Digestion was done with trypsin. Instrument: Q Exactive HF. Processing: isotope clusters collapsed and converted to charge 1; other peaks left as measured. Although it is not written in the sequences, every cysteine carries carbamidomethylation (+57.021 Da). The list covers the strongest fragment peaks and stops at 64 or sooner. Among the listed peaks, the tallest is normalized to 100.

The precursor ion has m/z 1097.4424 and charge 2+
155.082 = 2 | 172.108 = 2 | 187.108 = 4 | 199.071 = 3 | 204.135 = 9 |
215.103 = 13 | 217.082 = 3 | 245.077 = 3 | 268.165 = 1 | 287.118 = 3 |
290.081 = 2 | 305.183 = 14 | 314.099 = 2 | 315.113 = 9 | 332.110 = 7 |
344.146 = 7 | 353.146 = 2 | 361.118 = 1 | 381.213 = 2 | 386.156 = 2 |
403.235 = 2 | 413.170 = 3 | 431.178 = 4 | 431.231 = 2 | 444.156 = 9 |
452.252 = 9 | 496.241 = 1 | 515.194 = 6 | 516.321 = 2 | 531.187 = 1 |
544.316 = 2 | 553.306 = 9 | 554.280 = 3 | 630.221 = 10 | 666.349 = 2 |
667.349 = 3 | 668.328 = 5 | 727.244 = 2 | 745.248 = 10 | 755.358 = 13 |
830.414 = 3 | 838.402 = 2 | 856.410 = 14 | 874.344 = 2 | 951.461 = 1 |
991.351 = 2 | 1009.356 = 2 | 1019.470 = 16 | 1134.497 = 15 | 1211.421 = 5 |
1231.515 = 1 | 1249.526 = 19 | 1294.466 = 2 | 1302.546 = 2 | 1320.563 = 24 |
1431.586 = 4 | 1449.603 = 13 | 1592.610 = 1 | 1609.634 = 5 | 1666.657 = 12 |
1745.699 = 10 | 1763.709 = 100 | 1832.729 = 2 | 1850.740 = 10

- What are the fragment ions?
  internal PG	155.082
a2	187.108
internal ES-H2O	199.071
y2	204.135
b2	215.103
internal ES	217.082
internal DE	245.077
internal CE	290.081
y3	305.183
internal DES-H2O	314.099
internal PGC	315.113
internal DES	332.110
b3	344.146
internal CEA	361.118
b4-H2O	413.170
b4	431.178
internal PGCE	444.156
y4	452.252
internal PGCEA	515.194
internal PGCEAD	630.221
y6	668.328
y7	755.358
y8-H2O	838.402
y8	856.410
y9	1019.470
y10	1134.497
y11-H2O	1231.515
y11	1249.526
y12-H2O	1302.546
y12	1320.563
y13-H2O	1431.586
y13	1449.603
y14-NH3	1592.610
y14	1609.634
y15	1666.657
y16-H2O	1745.699
y16	1763.709
y17-H2O	1832.729
y17	1850.740

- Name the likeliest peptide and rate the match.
  VDESPGCEADDYTSDTFTGK (very high, 99%)